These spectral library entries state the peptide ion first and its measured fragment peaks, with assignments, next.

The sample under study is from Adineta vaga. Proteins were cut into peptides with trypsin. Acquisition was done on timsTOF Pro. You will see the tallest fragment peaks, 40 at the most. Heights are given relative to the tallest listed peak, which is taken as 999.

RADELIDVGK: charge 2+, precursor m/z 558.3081
303.205 [81] = y3
318.144 [67]
343.173 [135] = b3
410.287 [68]
418.231 [137] = y4
440.237 [69]
457.157 [72]
470.290 [123]
472.217 [181] = b4
498.287 [382]
502.241 [113]
504.211 [94]
527.267 [378]
549.799 [117] = parent-17^2
585.300 [374] = b5
619.235 [93]
638.298 [91]
656.309 [338]
666.295 [129]
670.390 [143] = a6
698.383 [255] = b6
703.298 [77]
709.243 [73]
715.410 [62]
741.423 [74]
769.396 [179]
773.863 [93]
780.278 [74]
796.367 [96]
796.393 [60] = b7-17
802.378 [70]
813.411 [999] = b7
850.909 [93]
851.404 [149]
866.413 [152]
883.436 [182]
912.481 [242] = b8
954.476 [157]
969.501 [157] = b9
1082.565 [75]
Posterior probability: 99%